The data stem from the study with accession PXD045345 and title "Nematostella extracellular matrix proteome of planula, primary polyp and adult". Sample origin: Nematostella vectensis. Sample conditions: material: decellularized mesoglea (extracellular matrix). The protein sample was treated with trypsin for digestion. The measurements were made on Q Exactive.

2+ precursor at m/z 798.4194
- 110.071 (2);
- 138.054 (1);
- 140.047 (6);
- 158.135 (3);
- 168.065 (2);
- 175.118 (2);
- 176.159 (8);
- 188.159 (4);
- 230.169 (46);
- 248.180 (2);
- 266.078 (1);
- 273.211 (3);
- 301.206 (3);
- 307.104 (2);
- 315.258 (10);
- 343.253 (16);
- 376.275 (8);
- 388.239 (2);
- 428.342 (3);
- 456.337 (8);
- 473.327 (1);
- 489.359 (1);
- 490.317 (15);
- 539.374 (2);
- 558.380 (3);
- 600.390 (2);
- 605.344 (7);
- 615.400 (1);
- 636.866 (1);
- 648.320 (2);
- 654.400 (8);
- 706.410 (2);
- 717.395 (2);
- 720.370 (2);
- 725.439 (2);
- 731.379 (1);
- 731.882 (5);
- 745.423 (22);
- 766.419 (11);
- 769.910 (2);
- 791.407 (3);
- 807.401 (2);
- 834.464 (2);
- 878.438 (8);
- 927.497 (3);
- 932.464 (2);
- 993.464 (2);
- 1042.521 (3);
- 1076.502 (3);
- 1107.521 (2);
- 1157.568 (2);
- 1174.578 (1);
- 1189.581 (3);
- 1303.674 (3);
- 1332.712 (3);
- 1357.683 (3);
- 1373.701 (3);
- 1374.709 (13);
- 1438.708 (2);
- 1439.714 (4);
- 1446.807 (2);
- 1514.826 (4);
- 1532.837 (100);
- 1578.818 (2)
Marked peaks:
y1 +K[+229.1629] 376.28
y2 +N 490.32
y3 +D 605.34
y4 +D 720.37
y5 +S 807.40
y6 +A 878.44
y7 +D 993.46
b1 +[+229.1629]-L 343.25
b2 +L 456.34
y8-CH4SO 1076.50
y9-CH4SO 1189.58
b3-CH4SO 539.37
b4-CH4SO 654.40
b5-CH4SO 725.44
b7-CH4SO 927.50
b8-CH4SO 1042.52
a1 315.26
a2 428.34
precursor-CH4SO²⁺ 766.42
whole tag 230.17
Peptide call: [+229.1629]-LLM[+15.9949]DASDDNK[+229.1629], 0.99
Chemical formula: C61[13C]8H116N14[15N]2O24S | Precursor mass error: -2.2 ppm | Explained intensity: 41% | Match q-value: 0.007 | Source protein: Uncharacterized protein (NEMVEDRAFT_v1g246748, A7SQE6) | Position in protein: 1091-1100